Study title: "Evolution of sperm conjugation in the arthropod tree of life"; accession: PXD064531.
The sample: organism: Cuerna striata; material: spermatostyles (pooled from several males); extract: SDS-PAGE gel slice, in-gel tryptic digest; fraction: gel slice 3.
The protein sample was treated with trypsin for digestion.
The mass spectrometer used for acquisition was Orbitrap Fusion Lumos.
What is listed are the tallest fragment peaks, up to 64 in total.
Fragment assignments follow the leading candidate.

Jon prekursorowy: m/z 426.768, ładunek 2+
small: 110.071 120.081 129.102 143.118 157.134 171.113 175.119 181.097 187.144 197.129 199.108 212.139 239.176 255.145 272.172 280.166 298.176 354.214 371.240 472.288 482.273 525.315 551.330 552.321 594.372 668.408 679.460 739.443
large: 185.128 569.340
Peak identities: 143.118: internal AV-CO, 157.134: a2, 171.113: internal AV, 175.119: y1, 181.097: internal PT-H2O, 185.128: b2, 197.129: internal VP, 199.108: internal PT, 255.145: y2-NH3, 272.172: y2, 280.166: internal VPT-H2O, 298.176: internal VPT, 354.214: y3-NH3, 371.240: y3, 472.288: y4, 551.330: y5-H2O, 569.340: y5, 668.408: y6, 739.443: y7
Hits:
1. LAVPTVPR: confident
Modifications: none; Theoretical neutral mass: 851.5229 Da; Share of listed intensity explained: 92%; Bonds covered: 7 of 7; Neutral mass: 851.521 Da; Order not shown by the fragments: none